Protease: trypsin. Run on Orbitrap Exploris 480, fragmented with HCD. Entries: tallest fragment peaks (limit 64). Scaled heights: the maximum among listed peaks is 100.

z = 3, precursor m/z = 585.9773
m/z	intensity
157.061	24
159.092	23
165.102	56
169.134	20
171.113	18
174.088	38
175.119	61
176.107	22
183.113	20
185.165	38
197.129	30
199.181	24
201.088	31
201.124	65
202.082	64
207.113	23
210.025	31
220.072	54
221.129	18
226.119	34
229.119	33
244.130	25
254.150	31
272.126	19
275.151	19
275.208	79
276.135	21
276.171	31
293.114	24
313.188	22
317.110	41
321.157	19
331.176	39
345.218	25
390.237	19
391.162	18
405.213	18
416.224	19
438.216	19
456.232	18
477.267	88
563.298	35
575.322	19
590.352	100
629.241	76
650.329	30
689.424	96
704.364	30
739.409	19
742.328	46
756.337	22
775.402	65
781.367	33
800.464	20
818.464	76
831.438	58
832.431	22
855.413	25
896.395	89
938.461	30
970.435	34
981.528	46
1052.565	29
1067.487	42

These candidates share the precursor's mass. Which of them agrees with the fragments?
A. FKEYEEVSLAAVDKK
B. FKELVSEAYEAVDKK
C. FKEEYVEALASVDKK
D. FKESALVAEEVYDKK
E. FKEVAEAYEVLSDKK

E - FKEVAEAYEVLSDKK.

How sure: 0.99
Marked peaks:
y2	275.208
y3	390.237
y4	477.267
y5	590.352
y6	689.424
y6^2	345.218
y7	818.464
y8	981.528
y9	1052.565
b2	276.171
b3	405.213
b5	575.322
b6	704.364
b7	775.402
b8	938.461
b4-NH3^2	244.130
int AEA	272.126